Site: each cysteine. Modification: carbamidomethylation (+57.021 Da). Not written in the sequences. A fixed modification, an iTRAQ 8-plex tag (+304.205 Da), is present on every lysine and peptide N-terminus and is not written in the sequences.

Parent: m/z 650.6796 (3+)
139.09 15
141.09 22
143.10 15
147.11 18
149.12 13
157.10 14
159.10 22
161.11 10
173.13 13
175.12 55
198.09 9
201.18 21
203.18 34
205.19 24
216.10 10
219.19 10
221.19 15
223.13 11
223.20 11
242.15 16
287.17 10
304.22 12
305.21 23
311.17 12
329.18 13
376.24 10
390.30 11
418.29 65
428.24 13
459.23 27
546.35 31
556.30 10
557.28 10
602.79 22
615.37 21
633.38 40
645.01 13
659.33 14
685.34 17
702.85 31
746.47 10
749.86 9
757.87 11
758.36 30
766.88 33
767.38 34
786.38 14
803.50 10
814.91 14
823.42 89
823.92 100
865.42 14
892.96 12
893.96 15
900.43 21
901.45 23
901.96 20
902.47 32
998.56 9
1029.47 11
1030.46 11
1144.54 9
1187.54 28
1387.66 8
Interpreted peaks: y1 +R (175.12); y3²⁺ +NR (223.13); y10²⁺ (602.79); y11²⁺ +I (659.33); y13²⁺ +SQ (766.88); b1 +L (418.29); b3 +SQ (633.38); b4 +I (746.47); b5 +G (803.50); y3-NH3 (428.24); y4-H2O (556.30); y4-NH3 (557.28); y5-H2O (685.34); y6-H2O (786.38); y8-H2O (1030.46); y10-NH3 (1187.54); y13-H2O²⁺ (757.87); y13-NH3²⁺ (758.36); b3-H2O (615.37); a1 (390.30); precursor-NH3³⁺ (645.01); internal SQI-H2O (311.17); internal SQI (329.18); y13²⁺+i (767.38)
Peptide: LSQIGVEN[Deamidated]TEENRR
Confidence: very low
Could also be: LSQIGVENTEENRR as its M+1 isotope (very low)

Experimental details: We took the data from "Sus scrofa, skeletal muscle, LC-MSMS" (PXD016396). Biological source: Sus scrofa domesticus. Conditions of this sample: run type: fraction series; strain: Duroc x Landrace x Large White crossbred; material: longissimus dorsi skeletal muscle; multiplexed diets: control (1.31% lysine), lysine deficiency (0.83% lysine), lysine rescue, pooled reference; fraction: 14. Cleaved with trypsin. How were the spectra acquired? On Orbitrap Fusion, using HCD.